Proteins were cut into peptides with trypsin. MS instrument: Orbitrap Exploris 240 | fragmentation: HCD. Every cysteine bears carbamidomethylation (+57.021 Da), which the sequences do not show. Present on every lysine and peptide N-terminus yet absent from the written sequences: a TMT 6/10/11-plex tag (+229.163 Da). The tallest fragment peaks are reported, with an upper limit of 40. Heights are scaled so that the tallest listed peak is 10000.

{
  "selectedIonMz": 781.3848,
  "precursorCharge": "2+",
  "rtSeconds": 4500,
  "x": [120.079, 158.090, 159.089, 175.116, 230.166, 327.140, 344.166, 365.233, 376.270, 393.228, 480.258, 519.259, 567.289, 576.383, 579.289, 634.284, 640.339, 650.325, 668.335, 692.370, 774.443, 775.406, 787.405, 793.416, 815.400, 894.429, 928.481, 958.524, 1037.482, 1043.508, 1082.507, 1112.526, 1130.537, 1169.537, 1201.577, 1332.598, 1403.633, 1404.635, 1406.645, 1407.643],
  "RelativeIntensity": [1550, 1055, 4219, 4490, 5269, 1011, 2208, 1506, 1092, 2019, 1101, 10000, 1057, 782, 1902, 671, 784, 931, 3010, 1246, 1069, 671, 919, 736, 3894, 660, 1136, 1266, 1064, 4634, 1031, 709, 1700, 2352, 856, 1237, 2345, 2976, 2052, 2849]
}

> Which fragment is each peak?
imm F 120.08, y1-NH3 158.09, imm W 159.09, y1 175.12, whole tag 230.17, y2-NH3 344.17, a1 365.23, b1 393.23, b2 480.26, y4 519.26, b3 567.29, y5 634.28, a4 640.34, b4-H2O 650.33, b4 668.34, a5 787.41, b5 815.40, y7 894.43, b6 928.48, b7 1043.51, y9 1082.51, b8-H2O 1112.53, b8 1130.54, y10 1169.54, b9 1201.58

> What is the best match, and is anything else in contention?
{"YSSTFLDSAWR": "firm, 99%"}

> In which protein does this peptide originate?
Phosphofurin acidic cluster sorting protein 1 (Pacs1, Q8K212), residues 678 to 688.

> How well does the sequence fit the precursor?
The calculated m/z equals 781.3961; accordingly, the error equals -14.4 ppm.

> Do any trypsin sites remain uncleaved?
No missed cleavages.